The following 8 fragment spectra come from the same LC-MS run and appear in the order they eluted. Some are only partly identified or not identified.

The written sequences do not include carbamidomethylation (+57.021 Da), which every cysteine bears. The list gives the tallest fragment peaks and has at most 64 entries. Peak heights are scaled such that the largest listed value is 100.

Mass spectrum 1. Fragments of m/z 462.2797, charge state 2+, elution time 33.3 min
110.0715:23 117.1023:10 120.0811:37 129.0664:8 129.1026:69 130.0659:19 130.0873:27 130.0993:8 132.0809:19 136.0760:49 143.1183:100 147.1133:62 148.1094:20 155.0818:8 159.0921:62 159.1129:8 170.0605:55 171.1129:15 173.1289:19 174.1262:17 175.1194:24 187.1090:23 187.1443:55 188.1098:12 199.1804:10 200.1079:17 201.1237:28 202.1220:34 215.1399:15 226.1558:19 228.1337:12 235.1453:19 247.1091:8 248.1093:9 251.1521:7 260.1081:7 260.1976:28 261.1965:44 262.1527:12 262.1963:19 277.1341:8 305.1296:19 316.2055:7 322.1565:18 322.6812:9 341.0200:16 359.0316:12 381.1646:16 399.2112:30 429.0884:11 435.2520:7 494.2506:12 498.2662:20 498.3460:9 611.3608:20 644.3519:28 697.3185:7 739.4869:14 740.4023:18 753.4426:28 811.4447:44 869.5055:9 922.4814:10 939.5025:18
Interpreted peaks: y1 (147.1133), y2 (260.1976), y6 (753.4426), b2 (171.1129), b3 (228.1337), y1-H2O (129.1026), y1-NH3 (130.0873), a2 (143.1183), IGWH internal (494.2506), H immonium (110.0715), W immonium (159.0921)
Top hit: GIGWHLLK, 35%
Apparently also in the isolation window: WYVQAELVHSR [z=3] - y1 (175.1194), y2 (262.1527), y3 (399.2112), y5 (611.3608), y6 (740.4023), y7 (811.4447), y8 (939.5025)

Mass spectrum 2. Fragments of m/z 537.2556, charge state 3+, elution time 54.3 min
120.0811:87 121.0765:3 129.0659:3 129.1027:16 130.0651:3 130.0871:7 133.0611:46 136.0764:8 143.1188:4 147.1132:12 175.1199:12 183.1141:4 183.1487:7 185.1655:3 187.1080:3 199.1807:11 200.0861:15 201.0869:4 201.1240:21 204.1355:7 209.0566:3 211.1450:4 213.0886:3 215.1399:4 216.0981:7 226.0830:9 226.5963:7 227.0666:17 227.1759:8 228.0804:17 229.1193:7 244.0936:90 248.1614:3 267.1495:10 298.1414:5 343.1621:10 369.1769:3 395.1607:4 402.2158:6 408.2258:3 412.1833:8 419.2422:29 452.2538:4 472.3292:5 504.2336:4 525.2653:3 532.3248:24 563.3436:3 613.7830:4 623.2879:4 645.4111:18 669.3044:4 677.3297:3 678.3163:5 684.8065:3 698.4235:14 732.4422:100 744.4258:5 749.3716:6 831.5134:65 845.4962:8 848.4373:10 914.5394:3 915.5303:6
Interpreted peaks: -
Top hit: no reliable match
Some peaks fit a peptide that may have been co-isolated: DQVSIIPFR [z=2] - y1 (175.1199), b2 (244.0936), b3 (343.1621), y3 (419.2422), y4 (532.3248), y5 (645.4111), y6 (732.4422), y7 (831.5134)

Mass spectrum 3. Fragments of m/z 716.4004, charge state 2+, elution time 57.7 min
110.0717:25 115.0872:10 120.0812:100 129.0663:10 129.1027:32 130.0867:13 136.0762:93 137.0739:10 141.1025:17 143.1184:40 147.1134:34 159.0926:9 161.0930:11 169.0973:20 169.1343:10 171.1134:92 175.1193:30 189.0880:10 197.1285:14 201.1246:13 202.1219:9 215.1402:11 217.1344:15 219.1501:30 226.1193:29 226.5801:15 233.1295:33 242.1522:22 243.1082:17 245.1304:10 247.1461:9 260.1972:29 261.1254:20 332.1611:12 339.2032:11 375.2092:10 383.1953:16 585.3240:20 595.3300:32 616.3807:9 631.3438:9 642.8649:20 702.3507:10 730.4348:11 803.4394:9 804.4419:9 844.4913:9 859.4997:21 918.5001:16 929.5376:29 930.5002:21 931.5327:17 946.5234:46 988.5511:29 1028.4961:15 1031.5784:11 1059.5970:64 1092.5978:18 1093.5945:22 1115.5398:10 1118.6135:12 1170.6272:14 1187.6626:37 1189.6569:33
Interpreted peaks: y1 (175.1193), y7 (859.4997), y8 (946.5234), y9 (1059.5970), y10 (1187.6626), y11++ (642.8649), b2 (245.1304), y10-NH3 (1170.6272), y10-H2O++ (585.3240), a2 (217.1344), F immonium (120.0812)
Top hit: FPQLSTEIVLER, 90%
Order taken from the database: T6-E11
Apparently also in the isolation window: VAAPYAQELLDLK [z=2] - y1 (147.1134), b2 (171.1134), b3 (242.1522), y2 (260.1972), b4 (339.2032), y6 (730.4348), y8 (929.5376), y9 (1092.5978), y10 (1189.6569)

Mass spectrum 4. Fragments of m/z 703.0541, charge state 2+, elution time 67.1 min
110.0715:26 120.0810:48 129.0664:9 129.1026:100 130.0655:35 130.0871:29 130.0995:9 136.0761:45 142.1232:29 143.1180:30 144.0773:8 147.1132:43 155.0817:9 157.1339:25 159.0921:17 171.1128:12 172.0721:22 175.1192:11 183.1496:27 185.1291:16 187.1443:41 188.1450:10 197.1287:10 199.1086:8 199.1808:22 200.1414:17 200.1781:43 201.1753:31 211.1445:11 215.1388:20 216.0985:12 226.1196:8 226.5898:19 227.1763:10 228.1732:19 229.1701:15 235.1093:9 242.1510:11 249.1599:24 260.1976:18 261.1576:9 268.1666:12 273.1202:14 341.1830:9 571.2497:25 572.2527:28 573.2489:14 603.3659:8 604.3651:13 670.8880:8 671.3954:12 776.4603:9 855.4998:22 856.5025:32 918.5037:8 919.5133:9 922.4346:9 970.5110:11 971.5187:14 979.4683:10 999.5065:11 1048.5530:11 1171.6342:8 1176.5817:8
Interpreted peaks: -
Top hit: none found

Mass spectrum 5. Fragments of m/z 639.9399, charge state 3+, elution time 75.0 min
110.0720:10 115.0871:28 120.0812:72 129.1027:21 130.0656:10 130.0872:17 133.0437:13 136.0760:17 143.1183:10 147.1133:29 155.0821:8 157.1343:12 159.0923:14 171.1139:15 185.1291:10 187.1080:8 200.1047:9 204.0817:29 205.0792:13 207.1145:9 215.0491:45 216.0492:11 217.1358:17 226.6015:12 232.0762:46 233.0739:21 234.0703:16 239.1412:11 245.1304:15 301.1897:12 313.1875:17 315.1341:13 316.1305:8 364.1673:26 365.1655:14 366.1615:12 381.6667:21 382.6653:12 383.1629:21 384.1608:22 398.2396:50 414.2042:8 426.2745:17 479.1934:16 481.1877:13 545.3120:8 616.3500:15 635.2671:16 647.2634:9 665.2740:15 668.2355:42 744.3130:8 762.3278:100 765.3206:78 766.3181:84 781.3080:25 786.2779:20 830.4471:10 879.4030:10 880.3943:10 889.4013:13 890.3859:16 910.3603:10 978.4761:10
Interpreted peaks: -
Top hit: not identified

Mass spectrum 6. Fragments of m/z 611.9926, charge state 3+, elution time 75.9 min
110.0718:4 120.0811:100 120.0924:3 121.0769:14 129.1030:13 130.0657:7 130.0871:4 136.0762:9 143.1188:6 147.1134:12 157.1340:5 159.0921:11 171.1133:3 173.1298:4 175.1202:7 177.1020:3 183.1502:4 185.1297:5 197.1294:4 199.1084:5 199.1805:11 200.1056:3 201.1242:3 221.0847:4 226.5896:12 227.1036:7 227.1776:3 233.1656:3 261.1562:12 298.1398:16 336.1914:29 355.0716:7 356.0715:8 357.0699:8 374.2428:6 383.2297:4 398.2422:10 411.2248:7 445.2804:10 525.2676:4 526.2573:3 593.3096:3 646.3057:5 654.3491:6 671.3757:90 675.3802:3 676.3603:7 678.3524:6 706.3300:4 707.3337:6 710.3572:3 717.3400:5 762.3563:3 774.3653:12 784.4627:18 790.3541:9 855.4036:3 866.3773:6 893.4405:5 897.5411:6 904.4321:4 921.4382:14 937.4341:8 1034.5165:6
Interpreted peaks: y1 (175.1202), y6 (671.3757), y6++ (336.1914), b8 (921.4382), b9 (1034.5165), y6-NH3 (654.3491), b5-H2O (525.2676), b5-NH3 (526.2573), a8 (893.4405), Y immonium (136.0762)
Top hit: ASRDLQYSLEPQLASR, 50%

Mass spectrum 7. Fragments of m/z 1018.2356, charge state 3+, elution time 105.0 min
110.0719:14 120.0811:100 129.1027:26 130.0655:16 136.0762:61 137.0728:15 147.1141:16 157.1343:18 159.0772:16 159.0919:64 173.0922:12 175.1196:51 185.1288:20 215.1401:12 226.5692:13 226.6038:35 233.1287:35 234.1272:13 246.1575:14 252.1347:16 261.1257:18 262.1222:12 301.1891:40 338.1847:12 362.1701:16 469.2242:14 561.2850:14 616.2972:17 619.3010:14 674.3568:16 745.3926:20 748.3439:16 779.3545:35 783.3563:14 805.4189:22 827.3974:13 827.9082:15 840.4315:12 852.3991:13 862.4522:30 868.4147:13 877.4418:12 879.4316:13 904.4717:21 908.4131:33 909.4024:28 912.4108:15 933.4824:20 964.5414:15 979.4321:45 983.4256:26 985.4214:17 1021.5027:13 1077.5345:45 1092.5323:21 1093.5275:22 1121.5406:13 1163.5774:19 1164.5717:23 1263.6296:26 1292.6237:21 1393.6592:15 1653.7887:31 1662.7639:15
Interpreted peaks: -
Top hit: unidentified

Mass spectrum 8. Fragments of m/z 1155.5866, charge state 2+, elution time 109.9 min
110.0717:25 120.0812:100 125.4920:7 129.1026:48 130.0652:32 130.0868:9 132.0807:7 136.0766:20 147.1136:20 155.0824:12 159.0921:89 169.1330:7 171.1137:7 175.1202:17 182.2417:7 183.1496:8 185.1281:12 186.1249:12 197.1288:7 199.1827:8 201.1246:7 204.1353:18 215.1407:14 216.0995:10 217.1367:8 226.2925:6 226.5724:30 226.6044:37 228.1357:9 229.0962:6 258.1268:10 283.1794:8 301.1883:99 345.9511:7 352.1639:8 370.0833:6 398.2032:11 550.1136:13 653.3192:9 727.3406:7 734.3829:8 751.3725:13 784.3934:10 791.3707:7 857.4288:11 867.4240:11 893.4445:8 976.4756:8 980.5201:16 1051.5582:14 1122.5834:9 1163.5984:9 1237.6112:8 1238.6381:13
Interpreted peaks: -
Top hit: unidentified

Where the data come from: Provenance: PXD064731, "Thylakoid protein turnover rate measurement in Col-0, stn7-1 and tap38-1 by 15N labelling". The biological source of the sample is Arabidopsis thaliana. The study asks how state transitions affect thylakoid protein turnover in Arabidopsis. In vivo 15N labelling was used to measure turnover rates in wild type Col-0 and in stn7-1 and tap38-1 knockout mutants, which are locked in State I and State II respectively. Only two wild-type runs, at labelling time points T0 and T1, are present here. The sample: strain: Col-0; genotype: wild type; treatment: 15N metabolic labelling. Enzymatic digestion was performed using trypsin. Precursors were fragmented using HCD; instrument: Orbitrap Exploris 240.